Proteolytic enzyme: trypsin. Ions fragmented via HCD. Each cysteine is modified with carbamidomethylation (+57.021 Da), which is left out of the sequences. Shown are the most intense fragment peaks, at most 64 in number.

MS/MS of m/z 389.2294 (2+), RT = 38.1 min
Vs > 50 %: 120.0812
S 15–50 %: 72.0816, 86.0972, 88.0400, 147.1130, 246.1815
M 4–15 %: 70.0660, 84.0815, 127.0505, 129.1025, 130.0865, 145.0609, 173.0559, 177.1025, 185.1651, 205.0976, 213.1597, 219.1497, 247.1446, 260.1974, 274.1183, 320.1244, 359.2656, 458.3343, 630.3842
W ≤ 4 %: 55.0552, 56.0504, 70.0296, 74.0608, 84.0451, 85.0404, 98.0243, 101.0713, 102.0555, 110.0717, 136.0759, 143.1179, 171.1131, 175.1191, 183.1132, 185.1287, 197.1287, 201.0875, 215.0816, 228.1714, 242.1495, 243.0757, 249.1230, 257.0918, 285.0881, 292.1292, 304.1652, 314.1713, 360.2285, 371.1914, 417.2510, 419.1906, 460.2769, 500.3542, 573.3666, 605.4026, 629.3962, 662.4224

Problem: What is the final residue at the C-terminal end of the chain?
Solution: K, that is, lysine.

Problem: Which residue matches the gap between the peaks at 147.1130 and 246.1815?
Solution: Gap of 99.0685 observed, consistent with residue mass 99.0684 for valine (V).

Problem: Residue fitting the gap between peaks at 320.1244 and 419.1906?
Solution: Gap: 99.0662 | Match: valine (V) | Residue mass: 99.0684

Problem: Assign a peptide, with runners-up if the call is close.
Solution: DGFVLVK
How sure: confident, 99%
Other possibilities: nothing close

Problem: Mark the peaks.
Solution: 72.0816 [imm(V)], 84.0815 [imm(K-NH3)], 86.0972 [imm(L/I)], 88.0400 [a1], 120.0812 [imm(F)], 129.1025 [y1-H2O], 130.0865 [y1-NH3], 145.0609 [a2], 147.1130 [y1], 173.0559 [b2], 177.1025 [internal-GF-CO], 185.1651 [internal-VL-CO], 205.0976 [internal-GF], 213.1597 [internal-VL], 219.1497 [internal-FV-CO], 228.1714 [y2-H2O], 246.1815 [y2], 247.1446 [internal-FV], 292.1292 [a3], 304.1652 [internal-GFV], 320.1244 [b3], 359.2656 [y3], 360.2285 [internal-FVL], 417.2510 [internal-GFVL], 419.1906 [b4], 458.3343 [y4], 605.4026 [y5], 662.4224 [y6]

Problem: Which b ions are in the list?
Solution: b2, b3 and b4.

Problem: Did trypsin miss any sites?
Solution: No site was missed.